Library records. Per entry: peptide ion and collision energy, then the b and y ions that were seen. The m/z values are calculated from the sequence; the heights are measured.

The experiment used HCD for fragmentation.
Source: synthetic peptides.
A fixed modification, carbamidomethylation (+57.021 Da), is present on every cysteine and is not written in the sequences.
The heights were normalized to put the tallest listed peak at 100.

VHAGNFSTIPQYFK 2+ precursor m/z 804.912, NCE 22
1372.69=94 (y12+)
1315.64=14 (b12+)
1301.65=39 (y11+)
1244.63=10 (y10+)
1130.59=13 (y9+)
983.52=29 (y8+)
927.47=74 (b9+)
755.38=60 (y13++)
713.34=10 (b7+)
682.36=100 (y5+)
626.30=13 (b6+)
457.24=14 (y3+)
308.17=37 (b3+)
294.18=8 (y2+)
237.13=85 (b2+)
147.11=20 (y1+)

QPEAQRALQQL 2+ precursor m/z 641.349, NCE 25
1056.58=34 (y9+)
1022.54=26 (b9+)
927.54=24 (y8+)
894.48=18 (b8+)
856.50=32 (y7+)
781.40=5 (b7+)
728.44=42 (y6+)
577.32=24 (y10++)
575.80=42 (b10++)
572.34=5 (y5+)
511.77=16 (b9++)
501.30=8 (y4+)
447.74=8 (b8++)
426.20=11 (b4+)
388.22=34 (y3+)
355.16=8 (b3+)
260.16=100 (y2+)
226.12=8 (b2+)
132.10=18 (y1+)

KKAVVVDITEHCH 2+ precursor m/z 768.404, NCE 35
1279.61=31 (y11+)
1220.70=8 (b11+)
1208.57=19 (y10+)
1109.50=40 (y9+)
1083.64=6 (b10+)
1010.44=46 (y8+)
911.37=36 (y7+)
853.55=6 (b8+)
796.34=23 (y6+)
740.47=6 (b7+)
704.36=14 (y12++)
690.87=9 (b12++)
683.26=28 (y5+)
625.44=13 (b6+)
610.85=6 (b11++)
582.21=15 (y4+)
526.37=25 (b5+)
453.17=53 (y3+)
427.30=27 (b4+)
328.23=17 (b3+)
316.11=51 (y2+)
257.20=44 (b2+)
156.08=100 (y1+)

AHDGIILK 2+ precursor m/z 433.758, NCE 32
795.47=5 (y7+)
720.40=6 (b7+)
658.41=57 (y6+)
607.32=53 (b6+)
543.39=24 (y5+)
494.24=97 (b5+)
398.24=74 (y7++)
381.15=29 (b4+)
373.28=13 (y3+)
324.13=18 (b3+)
260.20=50 (y2+)
209.10=100 (b2+)
147.11=74 (y1+)

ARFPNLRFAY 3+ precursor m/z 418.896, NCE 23
783.41=2 (y6+)
669.37=9 (y5+)
586.31=9 (b5+)
556.29=11 (y4+)
537.30=100 (b9++)
501.79=14 (b8++)
428.25=13 (b7++)
400.19=1 (y3+)
375.21=9 (b3+)
293.66=4 (b5++)
253.12=3 (y2+)
228.15=2 (b2+)
182.08=27 (y1+)

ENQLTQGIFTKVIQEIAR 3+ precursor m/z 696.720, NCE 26
1204.70=2 (y10+)
1057.64=1 (y9+)
956.59=2 (y8+)
923.03=17 (y16++)
884.45=1 (b8+)
859.00=41 (y15++)
828.49=6 (y7+)
802.46=100 (y14++)
751.94=37 (y13++)
729.43=11 (y6+)
687.91=42 (y12++)
680.37=1 (b12++)
659.40=4 (y11++)
616.34=16 (y5+)
602.86=18 (y10++)
529.32=4 (y9++)
488.28=4 (y4+)
485.24=5 (b4+)
478.80=3 (y8++)
372.15=10 (b3+)
365.22=2 (y6++)
359.24=2 (y3+)
246.16=1 (y2+)
244.09=6 (b2+)
175.12=1 (y1+)

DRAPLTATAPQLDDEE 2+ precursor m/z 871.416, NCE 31
1465.73=5 (b14+)
1350.70=8 (b13+)
1235.67=10 (b12+)
1122.59=17 (b11+)
994.53=2 (b10+)
916.39=9 (y8+)
897.48=100 (b9+)
845.35=57 (y7+)
826.44=23 (b8+)
748.30=2 (y6+)
725.39=15 (b7+)
654.36=10 (b6+)
620.24=9 (y5+)
618.34=2 (b12++)
561.80=2 (b11++)
553.31=12 (b5+)
507.16=3 (y4+)
449.24=1 (b9++)
392.13=4 (y3+)
343.17=7 (b3+)
277.10=5 (y2+)
272.14=5 (b2+)
148.06=4 (y1+)

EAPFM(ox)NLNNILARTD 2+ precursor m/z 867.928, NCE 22
1290.65=1 (y11+)
1273.62=2 (b11+)
1160.54=2 (b10+)
1143.61=5 (y10+)
916.48=6 (y8+)
819.37=1 (b7+)
803.41=2 (y14++)
767.89=100 (y13++)
750.89=4 (b13++)
688.40=2 (y6+)
645.83=1 (y11++)
592.24=1 (b5+)
575.31=11 (y5+)
462.23=12 (y4+)
391.19=10 (y3+)
235.09=1 (y2+)